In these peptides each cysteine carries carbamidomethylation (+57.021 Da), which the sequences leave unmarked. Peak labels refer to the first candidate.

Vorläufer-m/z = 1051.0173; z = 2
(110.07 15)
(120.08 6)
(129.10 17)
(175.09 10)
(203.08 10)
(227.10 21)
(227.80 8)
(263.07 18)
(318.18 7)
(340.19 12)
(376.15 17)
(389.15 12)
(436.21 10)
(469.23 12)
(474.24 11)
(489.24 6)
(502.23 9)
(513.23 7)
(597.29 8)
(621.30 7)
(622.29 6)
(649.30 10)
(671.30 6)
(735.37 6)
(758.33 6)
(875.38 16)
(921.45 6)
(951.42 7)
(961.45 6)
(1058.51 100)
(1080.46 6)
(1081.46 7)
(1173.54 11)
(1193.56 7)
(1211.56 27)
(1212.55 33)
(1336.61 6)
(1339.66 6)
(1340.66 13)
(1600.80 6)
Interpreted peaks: imm. H = 110.07, imm. F = 120.08, a2 = 175.09, b2 = 203.08, internal GIF = 318.18, b4 = 389.15, a5 = 474.24, b5 = 502.23, y4 = 513.23, b6 = 649.30, y6 = 671.30, y7 = 758.33, y12-H2O = 1193.56, y12 = 1211.56, y12 isotope = 1212.55, y13 = 1339.66
Proposed sequence: AMEGIFIKPGADLSTGHDEL
Assignment confidence: 0.90
Precursor mass error: +0.1 ppm | Backbone bonds with an ion: 9 of 19 | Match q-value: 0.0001 | Organism: Mus musculus

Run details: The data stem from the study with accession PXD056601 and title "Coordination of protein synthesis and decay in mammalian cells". The origin of the sample is Mus musculus. Enzyme: trypsin. The instrument in this experiment was Orbitrap Exploris 480; ions were fragmented by HCD.